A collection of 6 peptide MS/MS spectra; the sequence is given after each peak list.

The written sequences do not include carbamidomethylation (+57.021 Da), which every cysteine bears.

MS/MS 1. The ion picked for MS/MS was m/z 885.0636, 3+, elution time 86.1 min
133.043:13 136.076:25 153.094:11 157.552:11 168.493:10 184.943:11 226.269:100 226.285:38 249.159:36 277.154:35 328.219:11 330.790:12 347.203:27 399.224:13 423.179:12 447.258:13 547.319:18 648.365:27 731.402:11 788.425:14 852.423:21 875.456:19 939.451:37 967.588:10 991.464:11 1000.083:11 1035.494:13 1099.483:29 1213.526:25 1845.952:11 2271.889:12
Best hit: YLLGLDVSGSM[Oxidation]GCANCSGM[Oxidation]TSLTAR
Match probability: 0.90
Precursor error: +1.4 ppm
Identified fragments:
133.043 13 immonium C(cam)
136.076 25 immonium Y
153.094 11 none
157.552 11 none
168.493 10 none
184.943 11 none
226.269 100 none
226.285 38 none
249.159 36 a2
277.154 35 b2
328.219 11 none
330.790 12 none
347.203 27 y3
399.224 13 internal LGLD
423.179 12 none
447.258 13 b4
547.319 18 y5
648.365 27 y6
731.402 11 y7-64
788.425 14 y8-64
852.423 21 y8
875.456 19 y9-64
939.451 37 y9
967.588 10 none
991.464 11 none
1000.083 11 none
1035.494 13 none
1099.483 29 y10
1213.526 25 y11
1845.952 11 none
2271.889 12 none

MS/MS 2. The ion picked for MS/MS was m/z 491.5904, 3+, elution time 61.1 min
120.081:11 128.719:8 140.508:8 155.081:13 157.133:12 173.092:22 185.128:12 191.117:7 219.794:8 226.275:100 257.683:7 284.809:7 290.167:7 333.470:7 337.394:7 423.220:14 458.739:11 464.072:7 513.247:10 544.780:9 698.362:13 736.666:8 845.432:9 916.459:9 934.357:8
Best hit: EAALATAFGKPIHM[Oxidation]
Match probability: 0.90
Precursor error: +0.0 ppm
Identified fragments:
120.081 11 immonium F
128.719 8 none
140.508 8 none
155.081 13 none
157.133 12 none
173.092 22 a2
185.128 12 none
191.117 7 none
219.794 8 none
226.275 100 none
257.683 7 none
284.809 7 none
290.167 7 none
333.470 7 none
337.394 7 none
423.220 14 y7(2+)
458.739 11 y8(2+)
464.072 7 none
513.247 10 y4
544.780 9 y10(2+)
698.362 13 y6
736.666 8 none
845.432 9 y7
916.459 9 y8
934.357 8 none

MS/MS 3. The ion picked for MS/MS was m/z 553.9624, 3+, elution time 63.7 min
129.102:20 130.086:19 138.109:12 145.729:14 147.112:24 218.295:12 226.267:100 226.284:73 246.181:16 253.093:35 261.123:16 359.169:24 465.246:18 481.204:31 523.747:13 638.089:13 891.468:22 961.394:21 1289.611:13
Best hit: DHVLHDEDIVQIVK
Match probability: 0.90
Precursor error: +1.6 ppm
Identified fragments:
129.102 20 y1-18
130.086 19 y1-17
138.109 12 none
145.729 14 none
147.112 24 y1
218.295 12 none
226.267 100 none
226.284 73 none
246.181 16 y2
253.093 35 b2
261.123 16 none
359.169 24 b6(2+)
465.246 18 b4
481.204 31 b8(2+)
523.747 13 none
638.089 13 none
891.468 22 none
961.394 21 b8
1289.611 13 none

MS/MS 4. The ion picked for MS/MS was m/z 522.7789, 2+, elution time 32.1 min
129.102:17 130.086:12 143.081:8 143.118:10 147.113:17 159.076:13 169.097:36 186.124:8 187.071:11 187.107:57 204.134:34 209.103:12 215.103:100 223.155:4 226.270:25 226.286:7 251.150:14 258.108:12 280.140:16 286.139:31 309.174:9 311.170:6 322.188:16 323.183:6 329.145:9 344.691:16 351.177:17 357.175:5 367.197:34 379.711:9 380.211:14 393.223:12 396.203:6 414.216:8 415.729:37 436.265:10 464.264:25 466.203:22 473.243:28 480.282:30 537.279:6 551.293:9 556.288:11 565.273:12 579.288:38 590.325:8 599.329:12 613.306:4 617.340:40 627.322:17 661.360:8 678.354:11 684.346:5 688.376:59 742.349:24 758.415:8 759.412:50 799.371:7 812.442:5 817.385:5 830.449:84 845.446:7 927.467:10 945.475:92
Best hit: VDAAAHLYGK
Match probability: 0.99
Precursor error: +3.1 ppm
Identified fragments:
129.102 17 y1-18
130.086 12 y1-17
143.081 8 internal AA
143.118 10 none
147.113 17 y1
159.076 13 internal DA-28
169.097 36 none
186.124 8 y2-18
187.071 11 internal DA
187.107 57 a2
204.134 34 y2
209.103 12 internal AH
215.103 100 b2
223.155 4 internal HL-28
226.270 25 none
226.286 7 none
251.150 14 internal HL
258.108 12 internal DAA
280.140 16 internal AAH
286.139 31 b3
309.174 9 y5(2+)
311.170 6 none
322.188 16 internal AHL
323.183 6 none
329.145 9 internal DAAA
344.691 16 y6(2+)
351.177 17 internal AAAH
357.175 5 b4
367.197 34 y3
379.711 9 none
380.211 14 y7(2+)
393.223 12 internal AAHL
396.203 6 none
414.216 8 internal HLY
415.729 37 y8(2+)
436.265 10 none
464.264 25 none
466.203 22 none
473.243 28 y9(2+)
480.282 30 y4
537.279 6 a6
551.293 9 none
556.288 11 none
565.273 12 b6
579.288 38 none
590.325 8 none
599.329 12 none
613.306 4 none
617.340 40 y5
627.322 17 none
661.360 8 none
678.354 11 b7
684.346 5 none
688.376 59 y6
742.349 24 none
758.415 8 none
759.412 50 y7
799.371 7 none
812.442 5 none
817.385 5 none
830.449 84 y8
845.446 7 none
927.467 10 y9-18
945.475 92 y9

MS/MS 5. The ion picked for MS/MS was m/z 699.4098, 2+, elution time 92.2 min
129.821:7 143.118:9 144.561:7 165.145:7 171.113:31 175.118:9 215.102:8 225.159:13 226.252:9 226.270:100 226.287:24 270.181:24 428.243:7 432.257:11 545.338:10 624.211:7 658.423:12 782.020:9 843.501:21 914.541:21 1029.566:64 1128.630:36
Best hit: VAVVDANALISGLR
Match probability: 0.99
Precursor error: +0.9 ppm
Identified fragments:
129.821 7 none
143.118 9 a2
144.561 7 none
165.145 7 none
171.113 31 b2
175.118 9 y1
215.102 8 internal VD
225.159 13 none
226.252 9 none
226.270 100 none
226.287 24 none
270.181 24 b3
428.243 7 none
432.257 11 y4
545.338 10 y5
624.211 7 none
658.423 12 y6
782.020 9 none
843.501 21 y8
914.541 21 y9
1029.566 64 y10
1128.630 36 y11

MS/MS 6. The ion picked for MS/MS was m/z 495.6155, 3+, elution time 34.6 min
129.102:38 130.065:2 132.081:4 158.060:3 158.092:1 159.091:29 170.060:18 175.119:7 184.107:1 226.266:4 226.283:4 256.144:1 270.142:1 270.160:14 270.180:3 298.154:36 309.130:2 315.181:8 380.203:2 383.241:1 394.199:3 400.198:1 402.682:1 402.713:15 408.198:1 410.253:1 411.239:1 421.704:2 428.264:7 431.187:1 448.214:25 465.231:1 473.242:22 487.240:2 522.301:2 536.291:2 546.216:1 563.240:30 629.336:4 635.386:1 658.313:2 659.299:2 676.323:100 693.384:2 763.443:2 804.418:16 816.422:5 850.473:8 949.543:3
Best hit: VKGGGHVSQIYALR
Match probability: 0.90
Precursor error: -0.9 ppm
Identified fragments:
129.102 38 none
130.065 2 none
132.081 4 none
158.060 3 none
158.092 1 y1-17
159.091 29 none
170.060 18 none
175.119 7 y1
184.107 1 none
226.266 4 none
226.283 4 none
256.144 1 none
270.142 1 none
270.160 14 none
270.180 3 none
298.154 36 none
309.130 2 none
315.181 8 none
380.203 2 none
383.241 1 none
394.199 3 none
400.198 1 none
402.682 1 none
402.713 15 none
408.198 1 none
410.253 1 none
411.239 1 none
421.704 2 none
428.264 7 none
431.187 1 none
448.214 25 none
465.231 1 none
473.242 22 none
487.240 2 none
522.301 2 y4
536.291 2 b6
546.216 1 none
563.240 30 none
629.336 4 y12(2+)
635.386 1 y5
658.313 2 none
659.299 2 none
676.323 100 none
693.384 2 y13(2+)
763.443 2 y6
804.418 16 none
816.422 5 none
850.473 8 y7
949.543 3 y8

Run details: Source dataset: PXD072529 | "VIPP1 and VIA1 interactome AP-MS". Organisms in this study: Synechocystis sp. PCC 6803 and Chlamydomonas reinhardtii. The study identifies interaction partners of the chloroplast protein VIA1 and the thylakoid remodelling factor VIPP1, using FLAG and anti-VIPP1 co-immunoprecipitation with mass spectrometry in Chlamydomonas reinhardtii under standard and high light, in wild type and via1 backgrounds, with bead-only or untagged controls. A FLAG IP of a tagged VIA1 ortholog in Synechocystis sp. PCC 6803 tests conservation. Recorded for this sample: extract: co-immunoprecipitation eluate, in-gel trypsin digest. The proteins underwent trypsin digestion. The fragments were produced by HCD.